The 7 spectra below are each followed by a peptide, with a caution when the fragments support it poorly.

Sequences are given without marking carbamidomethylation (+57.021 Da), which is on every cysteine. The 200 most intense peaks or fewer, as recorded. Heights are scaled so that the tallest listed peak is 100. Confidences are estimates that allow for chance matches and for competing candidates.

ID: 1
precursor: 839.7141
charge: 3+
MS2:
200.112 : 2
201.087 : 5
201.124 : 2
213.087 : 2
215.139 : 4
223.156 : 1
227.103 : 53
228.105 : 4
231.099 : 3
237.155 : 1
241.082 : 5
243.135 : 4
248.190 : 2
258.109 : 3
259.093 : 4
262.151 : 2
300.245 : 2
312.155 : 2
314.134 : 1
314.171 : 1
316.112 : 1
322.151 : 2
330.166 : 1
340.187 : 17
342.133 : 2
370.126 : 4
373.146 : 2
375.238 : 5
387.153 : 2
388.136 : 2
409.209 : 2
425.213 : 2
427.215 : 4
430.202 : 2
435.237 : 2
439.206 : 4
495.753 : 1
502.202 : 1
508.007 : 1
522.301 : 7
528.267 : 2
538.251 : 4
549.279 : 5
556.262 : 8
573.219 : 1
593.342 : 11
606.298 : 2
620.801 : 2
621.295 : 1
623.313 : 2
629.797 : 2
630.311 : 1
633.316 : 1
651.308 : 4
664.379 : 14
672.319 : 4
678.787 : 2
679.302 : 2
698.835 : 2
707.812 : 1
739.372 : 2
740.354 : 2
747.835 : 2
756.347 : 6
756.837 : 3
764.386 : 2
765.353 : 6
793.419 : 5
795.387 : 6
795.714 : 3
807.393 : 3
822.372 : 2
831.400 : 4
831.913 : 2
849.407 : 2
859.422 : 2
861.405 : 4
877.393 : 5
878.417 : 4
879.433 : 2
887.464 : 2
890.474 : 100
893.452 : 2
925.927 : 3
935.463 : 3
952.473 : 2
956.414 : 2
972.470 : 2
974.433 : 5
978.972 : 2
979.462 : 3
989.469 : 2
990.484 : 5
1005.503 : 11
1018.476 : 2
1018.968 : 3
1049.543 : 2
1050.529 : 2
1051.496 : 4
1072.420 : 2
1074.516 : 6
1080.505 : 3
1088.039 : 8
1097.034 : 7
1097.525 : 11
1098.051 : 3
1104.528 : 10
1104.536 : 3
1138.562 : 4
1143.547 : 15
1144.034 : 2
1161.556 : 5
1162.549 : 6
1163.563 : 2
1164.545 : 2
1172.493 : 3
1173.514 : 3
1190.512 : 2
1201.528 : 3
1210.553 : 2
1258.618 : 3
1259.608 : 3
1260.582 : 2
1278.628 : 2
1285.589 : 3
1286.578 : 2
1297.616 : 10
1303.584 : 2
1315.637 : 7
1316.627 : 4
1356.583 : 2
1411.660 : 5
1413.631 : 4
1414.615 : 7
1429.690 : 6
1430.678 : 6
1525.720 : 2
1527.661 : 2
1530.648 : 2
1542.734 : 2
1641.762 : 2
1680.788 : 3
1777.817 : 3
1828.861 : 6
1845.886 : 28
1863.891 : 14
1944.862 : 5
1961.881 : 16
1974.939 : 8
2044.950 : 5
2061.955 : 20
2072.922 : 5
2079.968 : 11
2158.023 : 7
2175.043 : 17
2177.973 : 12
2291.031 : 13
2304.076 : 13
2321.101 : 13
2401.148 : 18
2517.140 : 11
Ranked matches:
* PELSEPSHLNGPSS(+79.97)DPEAAFLSR (confidence 0.90)
* PELSEPSHLNGPS(+79.97)SDPEAAFLSR (confidence 0.05)
Mods: phosphorylation on S14 | Theoretical neutral mass: 2516.1221 Da | Precursor error: -0.6 ppm | Intensity explained: 57%
Peaks accounted for, assuming the first: 890.474 [y8], 227.103 [b2], 340.187 [b3], 1961.881 [y18], 1143.547 [b11-H2O], 1863.891 [y18-H3PO4], 664.379 [y6], 2291.031 [y21], 2177.973 [y20], 593.342 [y5], 2517.140 [parent], 1005.503 [y9], 2079.968 [y20-H3PO4], 556.262 [b5], 1097.034 [y21-H3PO4(2+)], 2158.023 [b21-H3PO4], 1315.637 [y13-H3PO4], 522.301 [y4], 765.353 [b15-H3PO4(2+)], 1429.690 [y14-H3PO4], 1074.516 [y10-H3PO4], 1161.556 [b11], 877.393 [b8], 1944.862 [y18-NH3], 201.087 [int(EA)], 549.279 [int(PSHLN)], 2072.922 [y19-H2O], 375.238 [y3], 793.419 [y7], 990.484 [b9], 2044.950 [b20-H3PO4], 243.135 [int(EL)], 1413.631 [y13], 538.251 [b5-H2O], 439.206 [b8(2+)], 228.105 [b2 iso1], 427.215 [b4], 215.139 [int(EL-CO)], 1104.536 [b10], 1777.817 [y16], 1172.493 [y10], 756.837 [b14(2+)], 1258.618 [b12], 1201.528 [y22-H2O(2+)], 1542.734 [y15-H3PO4], 322.151 [int(PSH)], 678.787 [y12(2+)], 262.151 [y2], 528.267 [a5], 740.354 [b7], 620.801 [b12-H2O(2+)], 849.407 [a8], 213.087 [int(DP)], 409.209 [b4-H2O], 1527.661 [y14], 435.237 [int(PSHL)], 606.298 [int(PSHLNG)], 430.202 [b8-H2O(2+)], 972.470 [b9-H2O], 342.133 [int(DPE)], 201.124 [int(LS)], 312.155 [int(ELS-H2O)], 1356.583 [y12], 1210.553 [y22(2+)], 629.797 [b12(2+)], 314.134 [int(SEP)], 330.166 [int(ELS)], 495.753 [b9(2+)], 621.295 [b12-NH3(2+)]

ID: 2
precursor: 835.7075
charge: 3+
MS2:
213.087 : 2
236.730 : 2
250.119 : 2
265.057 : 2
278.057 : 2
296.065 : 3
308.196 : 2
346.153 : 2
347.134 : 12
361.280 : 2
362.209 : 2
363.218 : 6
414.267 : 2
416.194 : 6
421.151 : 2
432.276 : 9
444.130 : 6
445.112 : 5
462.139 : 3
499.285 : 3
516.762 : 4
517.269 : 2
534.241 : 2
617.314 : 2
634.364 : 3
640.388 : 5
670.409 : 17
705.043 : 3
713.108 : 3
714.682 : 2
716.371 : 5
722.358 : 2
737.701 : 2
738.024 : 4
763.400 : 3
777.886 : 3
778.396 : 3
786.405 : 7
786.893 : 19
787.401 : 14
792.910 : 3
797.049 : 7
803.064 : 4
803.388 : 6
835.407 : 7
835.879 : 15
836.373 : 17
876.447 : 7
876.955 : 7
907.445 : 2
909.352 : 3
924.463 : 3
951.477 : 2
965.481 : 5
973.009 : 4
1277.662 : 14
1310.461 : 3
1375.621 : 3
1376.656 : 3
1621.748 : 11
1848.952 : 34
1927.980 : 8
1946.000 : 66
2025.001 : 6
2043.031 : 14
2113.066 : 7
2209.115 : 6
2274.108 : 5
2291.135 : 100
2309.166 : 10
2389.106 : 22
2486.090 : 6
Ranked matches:
* QS(+79.97)PS(+79.97)PPPEEESR(+6.02)GPGHPPLPDK(+4.03) (confidence 0.90)
Mods: phosphorylation on S2, phosphorylation on S4, a heavy SILAC label on R12 and a SILAC label on K22 | Theoretical neutral mass: 2504.1019 Da | Precursor error: -0.5 ppm | Intensity explained: 28%
Peaks accounted for: 1946.000 [y18], 1848.952 [y17], 670.409 [y6], 1927.980 [y18-H2O], 876.447 [y16(2+)], 876.955 [y16(2+) iso1], 363.218 [y3], 462.139 [b4-H3PO4], 909.352 [b16-H2O(2+)], 763.400 [y14(2+)], 296.065 [b2], 634.364 [y12(2+)], 308.196 [int(PPL)], 278.057 [b2-H2O]

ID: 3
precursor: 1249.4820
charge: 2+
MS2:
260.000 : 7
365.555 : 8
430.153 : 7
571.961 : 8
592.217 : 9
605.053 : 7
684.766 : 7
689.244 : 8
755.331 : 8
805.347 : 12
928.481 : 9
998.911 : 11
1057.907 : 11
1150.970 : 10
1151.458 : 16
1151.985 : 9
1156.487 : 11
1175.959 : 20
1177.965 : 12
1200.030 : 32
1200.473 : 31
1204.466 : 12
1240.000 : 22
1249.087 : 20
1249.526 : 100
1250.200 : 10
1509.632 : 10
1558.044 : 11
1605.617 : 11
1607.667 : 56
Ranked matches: no peptide assigned

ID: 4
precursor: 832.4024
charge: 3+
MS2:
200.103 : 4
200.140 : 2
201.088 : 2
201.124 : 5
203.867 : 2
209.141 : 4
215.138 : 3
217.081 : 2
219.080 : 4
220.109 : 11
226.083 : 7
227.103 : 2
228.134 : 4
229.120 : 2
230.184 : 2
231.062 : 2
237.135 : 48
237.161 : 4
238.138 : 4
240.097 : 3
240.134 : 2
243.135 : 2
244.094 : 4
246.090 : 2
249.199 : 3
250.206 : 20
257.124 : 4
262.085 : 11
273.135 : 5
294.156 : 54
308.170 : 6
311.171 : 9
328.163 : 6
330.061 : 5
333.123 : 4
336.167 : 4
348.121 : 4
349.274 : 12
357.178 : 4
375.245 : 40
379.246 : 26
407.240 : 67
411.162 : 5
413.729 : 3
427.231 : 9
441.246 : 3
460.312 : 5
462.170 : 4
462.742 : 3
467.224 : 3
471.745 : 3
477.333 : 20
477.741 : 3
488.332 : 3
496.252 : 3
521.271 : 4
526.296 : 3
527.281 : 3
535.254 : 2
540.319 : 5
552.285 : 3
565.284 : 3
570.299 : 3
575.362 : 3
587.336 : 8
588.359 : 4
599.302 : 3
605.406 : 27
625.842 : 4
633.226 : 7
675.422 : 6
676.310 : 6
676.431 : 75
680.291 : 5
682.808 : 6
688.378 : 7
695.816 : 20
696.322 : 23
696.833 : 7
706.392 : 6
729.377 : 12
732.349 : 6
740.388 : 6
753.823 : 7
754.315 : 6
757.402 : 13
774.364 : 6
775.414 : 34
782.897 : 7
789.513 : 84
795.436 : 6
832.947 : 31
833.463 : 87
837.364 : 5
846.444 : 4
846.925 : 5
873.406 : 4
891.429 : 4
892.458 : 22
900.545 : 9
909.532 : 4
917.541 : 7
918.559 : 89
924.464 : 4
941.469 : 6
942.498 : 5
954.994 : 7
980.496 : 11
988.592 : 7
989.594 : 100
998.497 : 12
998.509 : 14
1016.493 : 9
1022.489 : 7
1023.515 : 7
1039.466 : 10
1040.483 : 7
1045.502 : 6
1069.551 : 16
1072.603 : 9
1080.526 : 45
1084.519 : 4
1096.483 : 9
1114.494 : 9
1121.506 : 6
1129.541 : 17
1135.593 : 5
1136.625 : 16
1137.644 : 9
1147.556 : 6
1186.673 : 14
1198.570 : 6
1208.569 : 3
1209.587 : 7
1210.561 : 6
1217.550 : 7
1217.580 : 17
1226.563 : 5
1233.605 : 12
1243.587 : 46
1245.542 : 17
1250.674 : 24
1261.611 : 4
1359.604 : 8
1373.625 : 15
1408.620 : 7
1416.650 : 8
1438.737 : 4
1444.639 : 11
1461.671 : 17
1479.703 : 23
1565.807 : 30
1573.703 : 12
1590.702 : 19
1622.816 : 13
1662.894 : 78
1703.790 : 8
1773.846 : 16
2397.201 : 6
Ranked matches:
* VHGLPTTS(+79.97)PSGMNM(+15.99)AELAQQVVK(+4.03) (confidence 0.95)
Mods: phosphorylation on S8, oxidation on M14 and a SILAC label on K23 | Theoretical neutral mass: 2494.1899 Da | Precursor error: -1.8 ppm | Intensity explained: 45%
Peaks accounted for: 989.594 [y9], 918.559 [y8], 789.513 [y7], 676.431 [y6], 407.240 [b4], 294.156 [b3], 237.135 [b2], 775.414 [b8-H3PO4], 379.246 [a4], 1250.674 [y11], 477.333 [y4], 250.206 [y2], 1245.542 [b12], 1136.625 [y10], 1186.673 [y11-CH4SO], 1622.816 [y15], 349.274 [y3], 262.085 [int(NM(+15.99))], 1039.466 [b10-H2O], 1114.494 [b11], 427.231 [int(AQQV)], 900.545 [y8-H2O], 1096.483 [b11-H2O], 587.336 [b6-H2O], 1408.620 [b14-H3PO4], 688.378 [b7-H2O], 308.170 [int(HGL)], 1147.556 [b12-H3PO4], 328.163 [int(AQQ)], 1198.570 [y22(2+)], 706.392 [b7], 680.291 [b13(2+)], 460.312 [y4-NH3], 1438.737 [y13], 257.124 [int(QQ)], 588.359 [y5-NH3], 209.141 [a2], 348.121 [int(M(+15.99)AE)], 625.842 [y11(2+)], 238.138 [b2 iso1], 219.080 [int(M(+15.99)A)], 1261.611 [b13-H3PO4], 200.103 [int(AQ)], 228.134 [int(QV)], 333.123 [int(NM(+15.99)A)], 215.138 [int(EL-CO)], 441.246 [int(LAQQ)], 246.090 [int(MN)], 200.140 [int(QV-CO)], 201.088 [int(AE)], 243.135 [int(EL)]

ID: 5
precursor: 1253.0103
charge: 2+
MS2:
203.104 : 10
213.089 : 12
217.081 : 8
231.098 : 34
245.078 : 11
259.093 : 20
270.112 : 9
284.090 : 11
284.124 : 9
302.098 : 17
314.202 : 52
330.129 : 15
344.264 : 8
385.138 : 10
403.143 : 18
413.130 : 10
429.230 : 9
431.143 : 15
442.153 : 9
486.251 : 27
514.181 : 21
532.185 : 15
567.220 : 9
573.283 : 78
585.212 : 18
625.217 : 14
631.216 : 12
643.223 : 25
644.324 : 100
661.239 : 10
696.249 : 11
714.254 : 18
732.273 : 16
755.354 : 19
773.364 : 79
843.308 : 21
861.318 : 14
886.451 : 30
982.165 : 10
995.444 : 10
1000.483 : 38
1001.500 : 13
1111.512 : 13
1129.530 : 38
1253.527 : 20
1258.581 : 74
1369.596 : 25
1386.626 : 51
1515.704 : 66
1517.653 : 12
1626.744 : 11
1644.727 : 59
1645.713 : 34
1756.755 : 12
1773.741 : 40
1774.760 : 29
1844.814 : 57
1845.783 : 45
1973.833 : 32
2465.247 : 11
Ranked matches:
* TEGDEEAEEEQEENLEASGDYK(+4.03) (confidence 0.99)
Mods: a SILAC label on K22 | Theoretical neutral mass: 2504.0136 Da | Precursor error: -3.0 ppm | Intensity explained: 81%
Peaks accounted for: 644.324 [y6], 773.364 [y7], 573.283 [y5], 1258.581 [y11], 1515.704 [y13], 1644.727 [y14], 1844.814 [y16], 314.202 [y2], 1386.626 [y12], 1773.741 [y15], 1129.530 [y10], 1000.483 [y9], 231.098 [b2], 1973.833 [y17], 886.451 [y8], 486.251 [y4], 1369.596 [y12-NH3], 643.223 [b6-H2O], 514.181 [b5-H2O], 843.308 [b8-H2O], 259.093 [int(EE)], 755.354 [y7-H2O], 714.254 [b7-H2O], 403.143 [b4], 302.098 [int(EGD)], 732.273 [b7], 431.143 [int(EGDE)], 532.185 [b5], 330.129 [int(EEA)], 861.318 [b8], 1111.512 [y10-H2O], 213.089 [b2-H2O], 1756.755 [y15-NH3], 1626.744 [y14-H2O], 245.078 [int(DE)], 284.090 [int(EGD-H2O)], 385.138 [b4-H2O], 661.239 [b6], 203.104 [a2], 270.112 [b3-H2O], 429.230 [y3], 217.081 [int(DE-CO)]

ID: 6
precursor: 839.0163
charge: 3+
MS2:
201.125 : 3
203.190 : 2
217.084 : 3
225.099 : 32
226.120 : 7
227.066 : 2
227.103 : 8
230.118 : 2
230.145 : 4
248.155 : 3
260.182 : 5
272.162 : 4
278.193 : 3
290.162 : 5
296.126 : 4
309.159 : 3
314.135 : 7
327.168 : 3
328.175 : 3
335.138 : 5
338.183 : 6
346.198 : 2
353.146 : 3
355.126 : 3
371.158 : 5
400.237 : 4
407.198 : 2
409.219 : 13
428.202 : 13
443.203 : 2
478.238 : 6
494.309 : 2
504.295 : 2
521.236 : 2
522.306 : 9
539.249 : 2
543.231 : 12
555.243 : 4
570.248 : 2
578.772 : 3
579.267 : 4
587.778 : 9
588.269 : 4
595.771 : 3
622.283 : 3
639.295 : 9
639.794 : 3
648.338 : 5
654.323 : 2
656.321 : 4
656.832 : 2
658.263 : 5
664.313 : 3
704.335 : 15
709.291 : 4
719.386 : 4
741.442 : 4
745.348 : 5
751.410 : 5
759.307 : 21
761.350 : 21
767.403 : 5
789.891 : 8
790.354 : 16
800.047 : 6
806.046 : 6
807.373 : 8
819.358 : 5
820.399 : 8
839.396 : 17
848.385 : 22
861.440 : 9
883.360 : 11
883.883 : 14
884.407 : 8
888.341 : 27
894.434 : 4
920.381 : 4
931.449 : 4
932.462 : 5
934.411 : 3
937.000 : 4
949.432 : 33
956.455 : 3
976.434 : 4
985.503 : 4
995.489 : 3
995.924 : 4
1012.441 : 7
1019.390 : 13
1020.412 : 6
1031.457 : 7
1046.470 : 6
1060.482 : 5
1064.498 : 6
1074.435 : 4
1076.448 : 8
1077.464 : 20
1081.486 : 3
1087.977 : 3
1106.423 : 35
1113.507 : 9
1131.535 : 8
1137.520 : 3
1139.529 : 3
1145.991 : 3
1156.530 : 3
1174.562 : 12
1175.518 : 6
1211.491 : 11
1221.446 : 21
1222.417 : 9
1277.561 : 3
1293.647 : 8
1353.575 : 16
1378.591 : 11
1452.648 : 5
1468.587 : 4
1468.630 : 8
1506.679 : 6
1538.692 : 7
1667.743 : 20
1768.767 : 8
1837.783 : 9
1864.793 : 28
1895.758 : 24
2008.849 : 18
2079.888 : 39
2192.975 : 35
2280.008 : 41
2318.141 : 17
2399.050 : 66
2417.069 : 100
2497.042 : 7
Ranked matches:
* HSLALGS(+79.97)ATEDK(+4.03)DSMETDDCSR(+6.02) (confidence 0.75)
* HSLALGSAT(+79.97)EDK(+4.03)DSMETDDCSR(+6.02) (confidence 0.20)
Peaks accounted for, assuming the first: 2280.008 [y21-H3PO4], 2079.888 [y19-H3PO4], 1106.423 [y9], 2192.975 [y20-H3PO4], 225.099 [b2], 888.341 [y7], 1895.758 [y17-H3PO4], 759.307 [y6], 1221.446 [y10], 2008.849 [y18-H3PO4], 1353.575 [y11], 428.202 [y3], 409.219 [b4], 1019.390 [y8], 543.231 [y4], 639.295 [b12-NH3(2+)], 522.306 [b5], 1064.498 [b11-H3PO4], 338.183 [b3], 290.162 [b6(2+)], 658.263 [y5], 648.338 [b7-H3PO4], 371.158 [y6-H2O(2+)], 1468.587 [y12], 656.321 [b13-H3PO4(2+)], 719.386 [b8-H3PO4], 920.381 [b17-H2O(2+)], 272.162 [int(SLA)], 1145.991 [y20(2+)], 1277.561 [b12-NH3], 639.794 [b12-NH3(2+) iso1], 504.295 [b5-H2O], 494.309 [a5]

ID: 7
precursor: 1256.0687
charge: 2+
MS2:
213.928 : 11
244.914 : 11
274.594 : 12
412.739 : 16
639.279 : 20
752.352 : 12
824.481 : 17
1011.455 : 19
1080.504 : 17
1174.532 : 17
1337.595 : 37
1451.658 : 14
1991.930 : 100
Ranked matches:
* ALAPS(+79.97)PPAEFIYYCVDEDELK(+4.03) (confidence 0.50)
Peaks accounted for: 1991.930 [y16], 1337.595 [b12], 1011.455 [y8], 1174.532 [b11], 752.352 [y6]

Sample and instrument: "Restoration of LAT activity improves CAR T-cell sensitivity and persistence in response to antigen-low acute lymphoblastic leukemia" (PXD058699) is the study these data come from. Organism of origin: Homo sapiens. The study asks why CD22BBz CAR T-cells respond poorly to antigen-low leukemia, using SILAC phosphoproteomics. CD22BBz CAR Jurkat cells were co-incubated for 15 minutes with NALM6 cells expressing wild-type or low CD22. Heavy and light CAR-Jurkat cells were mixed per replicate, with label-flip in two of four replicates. The enzyme used for digestion was trypsin. Measurements were performed with Q Exactive HF-X as the instrument. These are deconvoluted peaks, so an ion of higher charge, the precursor included, can appear at its 1+ m/z.